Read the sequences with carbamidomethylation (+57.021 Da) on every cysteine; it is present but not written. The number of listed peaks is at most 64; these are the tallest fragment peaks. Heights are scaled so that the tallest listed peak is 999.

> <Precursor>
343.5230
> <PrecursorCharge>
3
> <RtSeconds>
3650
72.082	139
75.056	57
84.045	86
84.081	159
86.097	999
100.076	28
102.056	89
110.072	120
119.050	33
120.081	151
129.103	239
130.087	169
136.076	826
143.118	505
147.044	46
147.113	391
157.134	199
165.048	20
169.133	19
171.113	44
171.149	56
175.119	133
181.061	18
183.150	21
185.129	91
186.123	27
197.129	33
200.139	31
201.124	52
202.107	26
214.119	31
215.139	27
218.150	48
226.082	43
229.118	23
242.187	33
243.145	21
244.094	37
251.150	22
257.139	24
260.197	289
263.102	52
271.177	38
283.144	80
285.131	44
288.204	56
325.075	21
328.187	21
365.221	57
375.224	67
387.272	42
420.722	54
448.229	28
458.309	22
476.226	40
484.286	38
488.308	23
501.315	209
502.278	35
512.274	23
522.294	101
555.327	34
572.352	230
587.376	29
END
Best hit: GIENIHFAK 0.99
Mods: none | Formula: C47H73N13O13 | Monoisotopic mass: 1027.5451 Da | Error: +2.0 ppm | Explained intensity: 48% | Residues the ladder does not order: G1-I2, E3-I5
Peak annotations:
y1	147.113
y2	218.150
y3	365.221
y4	502.278
b2	171.113
y1-H2O	129.103
y1-NH3	130.087
y2-H2O	200.139
y2-NH3	201.124
y7-H2O^2	420.722
a2	143.118
Imm-E-H2O	84.045
Imm-K-NH3	84.081
Imm-L/I	86.097
Imm-E	102.056
Imm-H	110.072
Imm-F	120.081

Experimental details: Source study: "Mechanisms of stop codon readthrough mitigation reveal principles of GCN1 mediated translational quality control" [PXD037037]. Species listed for the study: Caenorhabditis elegans and Homo sapiens. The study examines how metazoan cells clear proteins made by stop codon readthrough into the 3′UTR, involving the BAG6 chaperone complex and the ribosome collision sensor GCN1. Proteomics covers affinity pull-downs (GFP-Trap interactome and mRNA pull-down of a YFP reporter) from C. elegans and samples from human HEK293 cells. Digested with trypsin. Instrument and fragmentation method: Q Exactive HF, HCD.